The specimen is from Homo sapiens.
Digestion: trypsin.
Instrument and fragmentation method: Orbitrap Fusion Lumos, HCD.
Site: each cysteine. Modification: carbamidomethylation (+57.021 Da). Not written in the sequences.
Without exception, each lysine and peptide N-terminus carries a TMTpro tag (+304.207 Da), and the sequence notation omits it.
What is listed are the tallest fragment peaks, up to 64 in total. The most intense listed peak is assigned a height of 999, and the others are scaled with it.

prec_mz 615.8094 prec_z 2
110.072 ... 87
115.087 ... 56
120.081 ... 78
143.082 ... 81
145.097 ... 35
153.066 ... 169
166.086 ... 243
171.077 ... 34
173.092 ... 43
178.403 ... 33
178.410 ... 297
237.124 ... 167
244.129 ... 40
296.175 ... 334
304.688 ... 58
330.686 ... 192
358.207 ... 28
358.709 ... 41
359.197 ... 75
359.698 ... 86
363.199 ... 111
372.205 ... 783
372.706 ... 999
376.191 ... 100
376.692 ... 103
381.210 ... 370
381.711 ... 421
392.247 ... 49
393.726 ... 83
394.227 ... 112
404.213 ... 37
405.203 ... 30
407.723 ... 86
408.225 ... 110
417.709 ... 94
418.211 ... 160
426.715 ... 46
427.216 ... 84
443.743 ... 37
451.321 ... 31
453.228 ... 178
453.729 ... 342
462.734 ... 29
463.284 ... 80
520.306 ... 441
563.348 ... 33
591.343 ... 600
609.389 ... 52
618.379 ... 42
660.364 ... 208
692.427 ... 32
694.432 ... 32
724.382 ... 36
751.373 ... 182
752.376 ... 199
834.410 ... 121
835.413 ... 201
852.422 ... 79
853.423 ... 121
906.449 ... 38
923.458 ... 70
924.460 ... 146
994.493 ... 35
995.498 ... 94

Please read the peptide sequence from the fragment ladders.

With a charge of 2+, the precursor at m/z 615.8094 amounts to 1229.604 Da as a neutral molecule.

b ladder, starting at 1.007 for a proton, read from the N-terminus:
b1 392.247: +391.240 = S with the terminal +304.21
b2 463.284: +71.037 = A
b3 520.306: +57.022 = G
b4 591.343: +71.037 = A
b5 751.373: +160.030 = C(+57.02)
b6 852.422: +101.049 = T
b7 923.458: +71.036 = A
b8 994.493: +71.035 = A
Subtracting water and the last b ion from MH+: 218.11 = perhaps A + F (order unknown)

Putting the steps together: SAGACTAA{218.11}. This is not a full sequence.

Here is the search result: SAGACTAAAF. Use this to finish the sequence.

218.11 Da is AF, whose residues add up to 218.106.
Peptide mass: 1229.604 Da (calculated).

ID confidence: 99%
Assignments:
imm F: 120.081
y1: 166.086
y2: 237.124
internal TAA: 244.129
b1: 392.247
b2: 463.284
b3: 520.306
a4: 563.348
b4: 591.343
b5: 751.373
b6-H2O: 834.410
b6: 852.422
b7: 923.458
b8: 994.493